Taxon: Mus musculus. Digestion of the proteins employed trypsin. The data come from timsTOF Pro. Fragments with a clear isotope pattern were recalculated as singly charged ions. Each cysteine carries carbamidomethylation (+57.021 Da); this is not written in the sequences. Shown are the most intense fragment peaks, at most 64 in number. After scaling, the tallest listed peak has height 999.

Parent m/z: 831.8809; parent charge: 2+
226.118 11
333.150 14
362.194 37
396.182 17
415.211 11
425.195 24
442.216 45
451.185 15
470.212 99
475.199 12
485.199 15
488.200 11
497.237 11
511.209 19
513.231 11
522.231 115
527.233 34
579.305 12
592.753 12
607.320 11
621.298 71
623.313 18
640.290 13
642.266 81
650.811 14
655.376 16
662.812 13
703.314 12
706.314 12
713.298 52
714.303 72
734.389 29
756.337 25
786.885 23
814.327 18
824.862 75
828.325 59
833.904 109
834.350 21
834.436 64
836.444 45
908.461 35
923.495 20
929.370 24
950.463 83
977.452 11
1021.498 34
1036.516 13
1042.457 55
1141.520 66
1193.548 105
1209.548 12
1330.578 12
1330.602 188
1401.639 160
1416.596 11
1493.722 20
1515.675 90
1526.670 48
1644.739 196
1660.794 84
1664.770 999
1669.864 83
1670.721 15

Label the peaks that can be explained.
* 333.15 = b3
* 442.22 = a4
* 470.21 = b4
* 475.20 = int. VCNT
* 522.23 = y4
* 527.23 = b5
* 621.30 = y5
* 642.27 = b6
* 713.30 = b7
* 734.39 = y6
* 828.33 = b8
* 929.37 = b9
* 950.46 = y8
* 1021.50 = y9
* 1042.46 = b10
* 1141.52 = b11
* 1193.55 = y11
* 1330.60 = y12
* 1401.64 = y13
* 1515.68 = y14

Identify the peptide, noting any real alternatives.
FNAHGDAN[+0.9840]TIVCNTK, confident, 99%

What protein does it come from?
Galectin-1 (Lgals1, P16045), residues 50 to 64.

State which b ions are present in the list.
b3, b4, b5, b6, b7, b8, b9, b10 and b11.